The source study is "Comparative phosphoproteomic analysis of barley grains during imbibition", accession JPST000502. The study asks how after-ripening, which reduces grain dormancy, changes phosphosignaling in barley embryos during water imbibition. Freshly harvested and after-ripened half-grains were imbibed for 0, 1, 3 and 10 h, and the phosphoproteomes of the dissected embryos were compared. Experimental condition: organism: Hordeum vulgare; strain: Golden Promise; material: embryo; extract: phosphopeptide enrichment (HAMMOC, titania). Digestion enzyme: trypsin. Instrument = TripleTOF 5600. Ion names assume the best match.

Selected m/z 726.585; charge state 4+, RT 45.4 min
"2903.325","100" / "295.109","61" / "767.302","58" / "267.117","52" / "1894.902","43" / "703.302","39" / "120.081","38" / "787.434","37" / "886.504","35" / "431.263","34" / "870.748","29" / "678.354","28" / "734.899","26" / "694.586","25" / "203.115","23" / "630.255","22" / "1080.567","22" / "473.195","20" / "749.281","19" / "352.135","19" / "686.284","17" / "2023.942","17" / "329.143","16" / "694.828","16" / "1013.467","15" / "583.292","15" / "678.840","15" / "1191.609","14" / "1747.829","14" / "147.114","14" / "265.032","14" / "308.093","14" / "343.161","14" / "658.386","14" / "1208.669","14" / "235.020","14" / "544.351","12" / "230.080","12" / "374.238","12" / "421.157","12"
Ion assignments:
imm. F 120.08
y1 147.11
int ND 230.08
a2 267.12
b2 295.11
int NDI 343.16
b3 352.14
y3 374.24
b4-H2O 421.16
y4 431.26
y5 544.35
y6 658.39
y12^2 678.35
b7-CH4SO 703.30
y13^2 734.90
b7-H2O 749.28
b7 767.30
y7 787.43
y8 886.50
y10 1080.57
y11-NH3 1191.61
y15 2023.94
precursor 2903.33
Call: M(+15.99)FGSVNDIFC(+305.07)LFQGHVENIGNLK
Match confidence: 85%
Runners-up: nothing close
Modified residues: oxidation on M1 and glutathionylation on C10
Chemical formula: C126H191N33O40S3
Monoisotopic mass: 2902.3088 Da
Share of listed intensity explained: 68%
Cleavages seen: 14 of 22
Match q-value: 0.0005
Residues the ladder does not order: M1-F2, S4-D7, F9-C10, F12-Q13, G14-H15, N21-L22